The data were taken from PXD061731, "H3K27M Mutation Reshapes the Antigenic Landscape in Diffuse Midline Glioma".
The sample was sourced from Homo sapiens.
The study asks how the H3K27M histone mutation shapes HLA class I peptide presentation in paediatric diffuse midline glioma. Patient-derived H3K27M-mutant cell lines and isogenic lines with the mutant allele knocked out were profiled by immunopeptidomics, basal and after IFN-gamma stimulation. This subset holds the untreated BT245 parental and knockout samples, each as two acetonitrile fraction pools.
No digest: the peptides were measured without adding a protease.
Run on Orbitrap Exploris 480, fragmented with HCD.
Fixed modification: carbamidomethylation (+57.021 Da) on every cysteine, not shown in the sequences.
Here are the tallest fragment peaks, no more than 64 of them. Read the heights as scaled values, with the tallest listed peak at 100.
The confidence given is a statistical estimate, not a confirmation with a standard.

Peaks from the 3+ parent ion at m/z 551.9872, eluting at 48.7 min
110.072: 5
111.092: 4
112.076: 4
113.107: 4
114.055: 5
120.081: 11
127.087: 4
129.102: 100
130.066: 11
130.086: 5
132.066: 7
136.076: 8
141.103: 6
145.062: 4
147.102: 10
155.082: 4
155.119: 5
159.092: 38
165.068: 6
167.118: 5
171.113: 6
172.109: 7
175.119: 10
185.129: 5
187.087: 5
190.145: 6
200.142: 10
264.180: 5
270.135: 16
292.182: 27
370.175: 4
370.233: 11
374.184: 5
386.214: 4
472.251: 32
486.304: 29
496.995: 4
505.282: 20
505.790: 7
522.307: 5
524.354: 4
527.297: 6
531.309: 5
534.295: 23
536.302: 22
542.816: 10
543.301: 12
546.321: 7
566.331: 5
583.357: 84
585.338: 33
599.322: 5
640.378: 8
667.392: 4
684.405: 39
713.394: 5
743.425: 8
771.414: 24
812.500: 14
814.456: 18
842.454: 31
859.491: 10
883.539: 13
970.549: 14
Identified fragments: 175.119: y1 +R, 486.304: y4 +PIT, 583.357: y5 +P, 292.182: y5++, 684.405: y6 +T, 812.500: y7 +K, 883.539: y8 +A, 472.251: b4, 585.338: b5 +I, 771.414: b6 +W, 386.214: b6++, 842.454: b7 +A, 970.549: b8 +K, 536.302: b9++ +T, 566.331: y5-NH3, 127.087: b2-NH3++, 527.297: b9-H2O++, 743.425: a6, 814.456: a7, 159.092: W immonium
Plausible peptides:
#1 RLSDIWAKTPPITR, probability 0.99
PTMs: none
Elemental formula: C75H124N22O20
Calculated monoisotopic mass: 1652.9362 Da
Bond coverage: 8 of 13
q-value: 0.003
From protein: 7-dehydrocholesterol reductase (DHCR7, Q9UBM7)